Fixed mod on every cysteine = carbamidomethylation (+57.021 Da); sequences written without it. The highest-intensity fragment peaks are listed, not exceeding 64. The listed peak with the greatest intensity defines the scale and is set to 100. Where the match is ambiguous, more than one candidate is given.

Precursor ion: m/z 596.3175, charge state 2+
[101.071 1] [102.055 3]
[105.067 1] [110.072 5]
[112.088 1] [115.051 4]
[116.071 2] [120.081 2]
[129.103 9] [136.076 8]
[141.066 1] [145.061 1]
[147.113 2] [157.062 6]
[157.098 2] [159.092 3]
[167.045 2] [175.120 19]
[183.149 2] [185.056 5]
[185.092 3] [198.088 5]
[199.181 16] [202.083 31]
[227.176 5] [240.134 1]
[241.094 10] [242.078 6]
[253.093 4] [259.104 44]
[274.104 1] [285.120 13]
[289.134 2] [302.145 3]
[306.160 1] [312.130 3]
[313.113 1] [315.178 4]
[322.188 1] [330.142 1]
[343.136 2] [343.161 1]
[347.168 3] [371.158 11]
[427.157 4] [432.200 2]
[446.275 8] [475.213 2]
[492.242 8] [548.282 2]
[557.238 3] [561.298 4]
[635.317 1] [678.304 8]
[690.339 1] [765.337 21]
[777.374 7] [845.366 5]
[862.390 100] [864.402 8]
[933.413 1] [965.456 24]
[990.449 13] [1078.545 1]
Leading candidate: LLTSSEDSALR
Confidence in the match: 99%
Alternatives: n/a
PTMs: none; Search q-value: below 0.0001; From protein: Radical SAM domain protein (TPHV1_50093, A0A0B7GWE4); Position in protein: 270-280; Measured neutral mass: 1190.620 Da
Matched peaks: immonium E 102.055; immonium R-NH3 112.088; y1 175.120; a2 199.181; b2 227.176; y4 446.275; y5 561.298; y6 690.339; y7 777.374; y8 864.402; y9 965.456; y10 1078.545
Likely interfering peptide: SNGAPSGEWMR (2+), giving b2 202.083; b3 259.104; y2 306.160; b4 330.142; y3 492.242; y5 678.304; y6 765.337; y7 862.390; y9 990.449

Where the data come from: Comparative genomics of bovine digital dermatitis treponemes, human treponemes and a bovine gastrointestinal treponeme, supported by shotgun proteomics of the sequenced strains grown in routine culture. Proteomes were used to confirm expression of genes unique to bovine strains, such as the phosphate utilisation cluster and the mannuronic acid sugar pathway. Sample details: material: cell pellet. Enzyme: trypsin. The spectra were recorded on Q Exactive.